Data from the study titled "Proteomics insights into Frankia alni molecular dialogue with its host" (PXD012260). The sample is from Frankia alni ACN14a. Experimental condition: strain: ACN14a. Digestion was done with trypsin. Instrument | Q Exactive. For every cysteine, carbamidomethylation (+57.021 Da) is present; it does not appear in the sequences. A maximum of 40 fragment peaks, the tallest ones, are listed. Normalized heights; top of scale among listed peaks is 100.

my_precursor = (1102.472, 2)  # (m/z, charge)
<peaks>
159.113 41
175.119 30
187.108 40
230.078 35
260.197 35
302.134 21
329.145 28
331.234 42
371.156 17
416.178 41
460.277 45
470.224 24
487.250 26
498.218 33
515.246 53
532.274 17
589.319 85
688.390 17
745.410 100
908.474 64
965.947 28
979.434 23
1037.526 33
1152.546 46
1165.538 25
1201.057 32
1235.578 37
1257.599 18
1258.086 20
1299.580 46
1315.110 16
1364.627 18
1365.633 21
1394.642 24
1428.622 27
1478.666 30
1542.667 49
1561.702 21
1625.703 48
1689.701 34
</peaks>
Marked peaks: 159.11 = a(2), 187.11 = b(2), 230.08 = DN internal, 260.20 = y(2), 302.13 = b(3), 329.15 = VDN internal, 331.23 = y(3), 416.18 = b(4), 460.28 = y(4), 487.25 = a(5), 498.22 = b(5)-17, 515.25 = b(5), 589.32 = y(5), 688.39 = y(6), 745.41 = y(7), 908.47 = y(8), 1037.53 = y(9), 1152.55 = y(10), 1235.58 = y(11)-64, 1299.58 = y(11), 1364.63 = y(12)-64, 1365.63 = y(12)-64 iso1, 1428.62 = y(12), 1478.67 = y(13)-64, 1542.67 = y(13), 1625.70 = y(14)-64, 1689.70 = y(14)
Best match: SVDNVM(ox)NEM(ox)DEYGVEEALK
Confidence: almost certain
Alternatives: none close
Theoretical neutral mass: 2202.9297 Da
Share of listed intensity explained: 79%
Bond coverage: 16 of 18
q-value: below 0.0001
Source protein: Electron transfer flavoprotein subunit beta (fixA, Q0RDG6)
Organism: Frankia alni
Order taken from the database: S1-V2, L18-K19